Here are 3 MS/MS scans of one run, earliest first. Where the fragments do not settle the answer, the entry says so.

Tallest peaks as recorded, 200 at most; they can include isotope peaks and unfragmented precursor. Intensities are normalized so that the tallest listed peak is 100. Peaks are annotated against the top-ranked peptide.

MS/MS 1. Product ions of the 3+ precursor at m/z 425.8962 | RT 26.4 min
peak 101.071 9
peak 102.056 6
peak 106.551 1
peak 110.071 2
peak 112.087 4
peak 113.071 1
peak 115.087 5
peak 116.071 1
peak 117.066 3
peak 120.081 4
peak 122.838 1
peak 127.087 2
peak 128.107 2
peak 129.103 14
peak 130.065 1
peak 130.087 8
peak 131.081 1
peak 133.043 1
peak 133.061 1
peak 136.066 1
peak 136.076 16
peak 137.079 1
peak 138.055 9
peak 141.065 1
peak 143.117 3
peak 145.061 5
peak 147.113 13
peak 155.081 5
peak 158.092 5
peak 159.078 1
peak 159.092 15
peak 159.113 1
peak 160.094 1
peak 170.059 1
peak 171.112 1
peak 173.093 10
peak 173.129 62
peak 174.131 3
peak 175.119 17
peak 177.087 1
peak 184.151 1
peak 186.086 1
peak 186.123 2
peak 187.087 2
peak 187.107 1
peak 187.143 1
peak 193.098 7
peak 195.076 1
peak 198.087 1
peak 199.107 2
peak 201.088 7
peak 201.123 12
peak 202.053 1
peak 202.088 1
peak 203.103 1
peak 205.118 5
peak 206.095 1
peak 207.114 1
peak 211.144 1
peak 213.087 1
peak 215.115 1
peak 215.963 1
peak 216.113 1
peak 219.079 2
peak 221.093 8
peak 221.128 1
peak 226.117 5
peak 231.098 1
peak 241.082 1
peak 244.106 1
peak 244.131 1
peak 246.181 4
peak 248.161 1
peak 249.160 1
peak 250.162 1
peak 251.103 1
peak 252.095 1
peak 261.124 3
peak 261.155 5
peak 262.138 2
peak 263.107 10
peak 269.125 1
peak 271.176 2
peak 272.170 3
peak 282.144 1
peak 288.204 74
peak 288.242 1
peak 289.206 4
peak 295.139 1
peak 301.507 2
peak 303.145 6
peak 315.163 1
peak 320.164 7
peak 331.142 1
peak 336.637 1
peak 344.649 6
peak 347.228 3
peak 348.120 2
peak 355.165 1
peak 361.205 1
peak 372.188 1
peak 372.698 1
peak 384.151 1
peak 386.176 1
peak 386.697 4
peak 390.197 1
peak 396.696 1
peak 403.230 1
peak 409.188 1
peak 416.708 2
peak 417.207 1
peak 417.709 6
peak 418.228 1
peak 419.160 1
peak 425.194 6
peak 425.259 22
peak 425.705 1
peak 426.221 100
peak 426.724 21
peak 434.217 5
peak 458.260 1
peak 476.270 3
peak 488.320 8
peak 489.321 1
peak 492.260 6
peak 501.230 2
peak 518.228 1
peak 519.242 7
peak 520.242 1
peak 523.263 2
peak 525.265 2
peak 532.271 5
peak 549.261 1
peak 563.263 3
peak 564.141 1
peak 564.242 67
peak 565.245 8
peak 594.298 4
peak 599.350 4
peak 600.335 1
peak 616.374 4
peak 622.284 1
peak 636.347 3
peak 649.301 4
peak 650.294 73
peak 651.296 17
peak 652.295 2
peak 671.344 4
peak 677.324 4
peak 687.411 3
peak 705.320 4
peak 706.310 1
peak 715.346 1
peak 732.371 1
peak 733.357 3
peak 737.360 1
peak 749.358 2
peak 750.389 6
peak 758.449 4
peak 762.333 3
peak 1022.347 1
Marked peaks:
147.113 y1
246.181 y2
488.320 y4
616.374 y5
687.411 y6
758.449 y7
219.079 b2
348.120 b3
419.160 b4
518.228 b5
129.103 y1-18
130.087 y1-17
599.350 y5-17
594.298 y11-17^2
155.081 b2-64
525.265 b6-64
101.071 Q immonium
102.056 E immonium
489.321 y4 isotope
Putative peptide: AM[+15.9949]EAVAAQGK[+57.0215]VK (confidence 40%)

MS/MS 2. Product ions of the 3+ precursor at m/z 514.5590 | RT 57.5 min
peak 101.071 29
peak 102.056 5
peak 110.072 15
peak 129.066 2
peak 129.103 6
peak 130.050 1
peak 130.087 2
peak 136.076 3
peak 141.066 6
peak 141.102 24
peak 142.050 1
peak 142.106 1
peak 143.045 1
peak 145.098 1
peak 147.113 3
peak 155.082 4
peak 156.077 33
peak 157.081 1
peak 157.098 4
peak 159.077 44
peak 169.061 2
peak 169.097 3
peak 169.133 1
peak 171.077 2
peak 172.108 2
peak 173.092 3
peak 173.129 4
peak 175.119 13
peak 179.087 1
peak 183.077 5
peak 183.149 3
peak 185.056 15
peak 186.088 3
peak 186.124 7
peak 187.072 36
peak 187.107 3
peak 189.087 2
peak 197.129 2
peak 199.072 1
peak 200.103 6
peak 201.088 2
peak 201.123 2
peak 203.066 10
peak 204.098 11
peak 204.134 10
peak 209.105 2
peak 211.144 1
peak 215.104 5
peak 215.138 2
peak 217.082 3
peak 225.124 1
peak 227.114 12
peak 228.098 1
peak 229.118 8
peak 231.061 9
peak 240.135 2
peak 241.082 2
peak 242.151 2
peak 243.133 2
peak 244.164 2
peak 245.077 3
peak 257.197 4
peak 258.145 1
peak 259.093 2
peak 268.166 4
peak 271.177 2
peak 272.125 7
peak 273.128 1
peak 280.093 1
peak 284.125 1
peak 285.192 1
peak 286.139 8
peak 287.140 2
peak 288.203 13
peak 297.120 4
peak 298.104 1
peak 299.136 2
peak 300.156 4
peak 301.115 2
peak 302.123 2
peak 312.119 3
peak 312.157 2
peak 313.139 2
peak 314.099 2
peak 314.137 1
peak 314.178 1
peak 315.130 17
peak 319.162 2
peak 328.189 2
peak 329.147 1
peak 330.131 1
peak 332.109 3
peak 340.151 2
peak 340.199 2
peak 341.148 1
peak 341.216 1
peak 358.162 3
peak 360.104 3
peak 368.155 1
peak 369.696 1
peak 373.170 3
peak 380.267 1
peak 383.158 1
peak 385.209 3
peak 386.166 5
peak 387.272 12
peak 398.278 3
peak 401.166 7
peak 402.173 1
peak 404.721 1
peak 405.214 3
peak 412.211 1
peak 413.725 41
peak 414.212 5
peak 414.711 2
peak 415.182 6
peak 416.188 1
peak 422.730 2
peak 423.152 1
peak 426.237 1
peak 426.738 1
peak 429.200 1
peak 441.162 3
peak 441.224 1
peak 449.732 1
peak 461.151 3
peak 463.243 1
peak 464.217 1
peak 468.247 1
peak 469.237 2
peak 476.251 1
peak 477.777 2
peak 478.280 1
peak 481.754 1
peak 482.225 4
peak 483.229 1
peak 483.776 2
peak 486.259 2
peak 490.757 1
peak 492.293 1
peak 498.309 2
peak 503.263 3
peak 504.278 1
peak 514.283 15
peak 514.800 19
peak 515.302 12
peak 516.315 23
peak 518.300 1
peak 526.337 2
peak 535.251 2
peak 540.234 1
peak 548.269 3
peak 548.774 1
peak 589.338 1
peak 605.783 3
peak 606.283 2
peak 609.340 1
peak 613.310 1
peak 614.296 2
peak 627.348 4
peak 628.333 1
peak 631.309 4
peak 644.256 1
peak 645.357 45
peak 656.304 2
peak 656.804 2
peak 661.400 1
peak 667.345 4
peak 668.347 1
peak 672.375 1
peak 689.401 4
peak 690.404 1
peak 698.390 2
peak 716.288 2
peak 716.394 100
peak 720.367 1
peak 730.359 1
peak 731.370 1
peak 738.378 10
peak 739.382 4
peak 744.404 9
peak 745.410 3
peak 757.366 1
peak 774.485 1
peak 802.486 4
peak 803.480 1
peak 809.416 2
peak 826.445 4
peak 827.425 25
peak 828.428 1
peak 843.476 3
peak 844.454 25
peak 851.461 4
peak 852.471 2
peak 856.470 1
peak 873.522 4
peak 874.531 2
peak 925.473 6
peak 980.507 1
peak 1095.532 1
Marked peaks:
147.113 y1
204.134 y2
319.162 y3
482.225 y4
667.345 y5
738.378 y6
369.696 y6^2
851.461 y7
426.237 y7^2
980.507 y8
490.757 y8^2
1095.532 y9
548.269 y9^2
605.783 y10^2
656.304 y11^2
231.061 b2
332.109 b3
129.103 y1-18
130.087 y1-17
186.124 y2-18
187.107 y2-17
464.217 y4-18
720.367 y6-18
481.754 y8-18^2
314.099 b3-18
203.066 a2
102.056 E immonium
136.076 Y immonium
426.738 y7^2 isotope
483.229 y4 isotope
548.774 y9^2 isotope
606.283 y10^2 isotope
656.804 y11^2 isotope
668.347 y5 isotope
739.382 y6 isotope
852.471 y7 isotope
Putative peptide: DDTDDEIAK[+57.0215]YDGK (confidence 40%)

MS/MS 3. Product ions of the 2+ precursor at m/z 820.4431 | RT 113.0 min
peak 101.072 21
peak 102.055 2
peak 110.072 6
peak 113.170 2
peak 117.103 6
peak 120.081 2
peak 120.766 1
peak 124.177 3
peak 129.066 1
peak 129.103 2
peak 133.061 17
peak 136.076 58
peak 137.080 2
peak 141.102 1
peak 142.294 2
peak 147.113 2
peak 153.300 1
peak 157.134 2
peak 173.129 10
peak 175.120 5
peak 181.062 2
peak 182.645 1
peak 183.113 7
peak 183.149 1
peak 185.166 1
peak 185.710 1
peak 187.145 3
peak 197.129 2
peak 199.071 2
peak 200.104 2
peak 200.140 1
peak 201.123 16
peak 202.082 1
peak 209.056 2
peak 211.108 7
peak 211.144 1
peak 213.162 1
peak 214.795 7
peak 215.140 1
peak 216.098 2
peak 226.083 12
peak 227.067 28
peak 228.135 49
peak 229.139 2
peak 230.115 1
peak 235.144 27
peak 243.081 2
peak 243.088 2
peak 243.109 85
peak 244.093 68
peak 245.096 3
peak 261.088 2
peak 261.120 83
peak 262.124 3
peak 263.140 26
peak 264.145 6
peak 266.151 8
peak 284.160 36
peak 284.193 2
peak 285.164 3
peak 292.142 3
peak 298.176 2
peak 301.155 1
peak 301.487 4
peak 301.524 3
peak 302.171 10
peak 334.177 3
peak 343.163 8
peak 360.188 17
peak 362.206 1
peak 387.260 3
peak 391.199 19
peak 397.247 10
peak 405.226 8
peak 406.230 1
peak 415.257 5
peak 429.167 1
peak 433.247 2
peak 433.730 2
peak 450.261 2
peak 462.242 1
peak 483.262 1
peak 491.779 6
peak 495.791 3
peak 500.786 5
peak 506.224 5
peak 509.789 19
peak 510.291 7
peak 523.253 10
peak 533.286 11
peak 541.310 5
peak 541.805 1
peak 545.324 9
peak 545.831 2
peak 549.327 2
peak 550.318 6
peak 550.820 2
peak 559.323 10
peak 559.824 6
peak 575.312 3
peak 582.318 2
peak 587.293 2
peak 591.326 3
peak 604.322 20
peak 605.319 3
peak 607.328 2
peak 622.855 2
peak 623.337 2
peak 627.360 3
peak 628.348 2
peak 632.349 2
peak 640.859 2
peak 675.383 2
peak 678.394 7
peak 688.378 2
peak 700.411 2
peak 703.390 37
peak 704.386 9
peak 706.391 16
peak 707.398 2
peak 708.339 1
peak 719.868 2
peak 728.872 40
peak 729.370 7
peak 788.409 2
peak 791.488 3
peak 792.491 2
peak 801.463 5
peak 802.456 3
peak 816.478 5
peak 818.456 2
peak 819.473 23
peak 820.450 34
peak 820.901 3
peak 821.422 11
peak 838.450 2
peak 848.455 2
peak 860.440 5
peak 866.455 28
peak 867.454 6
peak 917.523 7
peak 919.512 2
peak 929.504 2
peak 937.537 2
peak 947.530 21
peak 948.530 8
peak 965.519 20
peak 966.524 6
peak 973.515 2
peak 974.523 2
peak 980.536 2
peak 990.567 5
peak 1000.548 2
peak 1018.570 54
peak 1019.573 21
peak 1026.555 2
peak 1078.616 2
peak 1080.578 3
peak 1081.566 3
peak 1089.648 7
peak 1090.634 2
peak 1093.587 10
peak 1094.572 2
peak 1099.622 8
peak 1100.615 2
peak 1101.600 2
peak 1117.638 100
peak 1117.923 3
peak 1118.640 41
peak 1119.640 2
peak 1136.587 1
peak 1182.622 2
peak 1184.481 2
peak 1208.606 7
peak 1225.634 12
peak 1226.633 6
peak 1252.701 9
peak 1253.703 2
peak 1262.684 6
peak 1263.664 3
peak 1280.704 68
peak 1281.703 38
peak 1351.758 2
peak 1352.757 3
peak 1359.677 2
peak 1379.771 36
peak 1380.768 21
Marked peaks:
133.061 y1
261.120 y2
360.188 y3
523.253 y4
1225.634 y11
201.123 b2
302.171 b3
415.257 b4
706.391 b7
947.530 b9
1018.570 b10
509.789 b10^2
1117.638 b11
559.323 b11^2
1280.704 b12
640.859 b12^2
1379.771 b13
243.109 y2-18
244.093 y2-17
343.163 y3-17
506.224 y4-17
1208.606 y11-17
183.113 b2-18
284.160 b3-18
397.247 b4-18
688.378 b7-18
801.463 b8-18
500.786 b10-18^2
1099.622 b11-18
550.318 b11-18^2
1262.684 b12-18
1263.664 b12-17
173.129 a2
387.260 a4
678.394 a7
1089.648 a11
1252.701 a12
820.450 precursor^2
183.149 int. LP-28
187.145 int. TL-28
197.129 int. TL-18
200.104 int. QA
200.140 int. VQ-28
211.144 int. LP
215.140 int. TL
228.135 int. VQ
235.144 int. VY-28
263.140 int. VY
292.142 int. PGH
334.177 int. AVY
362.206 int. VYV
391.199 int. YVQ
405.226 int. LPGH
433.247 int. AVYV
533.286 int. PGHIQ
604.322 int. PGHIQA
101.072 Q immonium
110.072 H immonium
136.076 Y immonium
137.080 Y immonium isotope
229.139 int. VQ isotope
245.096 y2-17 isotope
262.124 y2 isotope
264.145 int. VY isotope
285.164 b3-18 isotope
406.230 int. LPGH isotope
510.291 b10^2 isotope
550.820 b11-18^2 isotope
559.824 b11^2 isotope
707.398 b7 isotope
948.530 b9 isotope
1019.573 b10 isotope
1118.640 b11 isotope
1119.640 b11 2nd isotope
1226.633 y11 isotope
1253.703 a12 isotope
1281.703 b12 isotope
1380.768 b13 isotope
Putative peptide: VTTLPGHIQAVYVQN (confidence 99%)
Modifications: none | Molecular formula: C74H118N20O22 | Monoisotopic mass: 1638.8730 Da | Precursor mass error: -0.8 ppm | Bond coverage: 10 of 14 | Residues the ladder does not order: V1-T2, P5-H7, I8-Q9

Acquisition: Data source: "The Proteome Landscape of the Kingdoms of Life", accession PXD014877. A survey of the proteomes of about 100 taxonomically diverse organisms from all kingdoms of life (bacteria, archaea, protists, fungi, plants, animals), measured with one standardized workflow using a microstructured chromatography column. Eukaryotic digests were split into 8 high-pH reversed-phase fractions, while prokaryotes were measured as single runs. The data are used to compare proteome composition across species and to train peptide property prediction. Sample details: organism: Gallus gallus; fraction: high-pH fraction 7. The peptides come from proteins digested with trypsin. Instrument: Q Exactive; fragmentation: HCD.